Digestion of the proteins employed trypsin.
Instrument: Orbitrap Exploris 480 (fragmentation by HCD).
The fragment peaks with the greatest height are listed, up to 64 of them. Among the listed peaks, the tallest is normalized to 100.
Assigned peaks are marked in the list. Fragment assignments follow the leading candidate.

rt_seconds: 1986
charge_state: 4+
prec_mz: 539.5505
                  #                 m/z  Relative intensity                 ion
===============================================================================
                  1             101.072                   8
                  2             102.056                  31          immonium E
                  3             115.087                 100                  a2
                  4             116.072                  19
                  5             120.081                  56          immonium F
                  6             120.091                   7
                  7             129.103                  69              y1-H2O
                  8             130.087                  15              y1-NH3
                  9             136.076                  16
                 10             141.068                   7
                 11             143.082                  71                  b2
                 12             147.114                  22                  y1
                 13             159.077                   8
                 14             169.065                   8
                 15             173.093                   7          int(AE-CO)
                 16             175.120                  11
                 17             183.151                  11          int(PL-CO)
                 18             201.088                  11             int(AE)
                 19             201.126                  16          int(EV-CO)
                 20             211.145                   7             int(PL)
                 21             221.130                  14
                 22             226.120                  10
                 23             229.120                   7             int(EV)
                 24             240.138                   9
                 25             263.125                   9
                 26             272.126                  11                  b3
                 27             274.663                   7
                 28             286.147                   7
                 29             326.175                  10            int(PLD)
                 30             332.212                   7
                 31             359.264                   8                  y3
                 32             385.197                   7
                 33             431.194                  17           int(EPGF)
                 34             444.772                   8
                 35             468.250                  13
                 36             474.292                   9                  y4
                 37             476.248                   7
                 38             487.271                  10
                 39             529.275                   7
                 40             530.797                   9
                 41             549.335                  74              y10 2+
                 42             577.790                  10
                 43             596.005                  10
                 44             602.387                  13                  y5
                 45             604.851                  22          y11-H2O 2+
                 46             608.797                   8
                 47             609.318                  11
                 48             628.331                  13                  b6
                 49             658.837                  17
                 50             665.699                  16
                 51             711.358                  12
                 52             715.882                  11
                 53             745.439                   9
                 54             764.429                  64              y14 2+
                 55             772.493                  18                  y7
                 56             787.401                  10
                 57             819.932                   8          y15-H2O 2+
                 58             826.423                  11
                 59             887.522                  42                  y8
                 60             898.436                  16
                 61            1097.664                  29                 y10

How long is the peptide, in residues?
20 residues.

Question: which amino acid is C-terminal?
Lysine, i.e. K.

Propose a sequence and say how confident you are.
1) AAEVKEPGFEPLDAVKDVIK: almost certain

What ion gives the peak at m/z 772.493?
It is y7 at m/z 772.493: the last 7 residues (AVKDVIK), charge 1+.

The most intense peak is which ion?
m/z 115.087, ion a2, the first 2 residues (AA), charge 1+, minus CO.

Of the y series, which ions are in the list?
y1, y3, y4, y5, y7, y8, y10 and y14.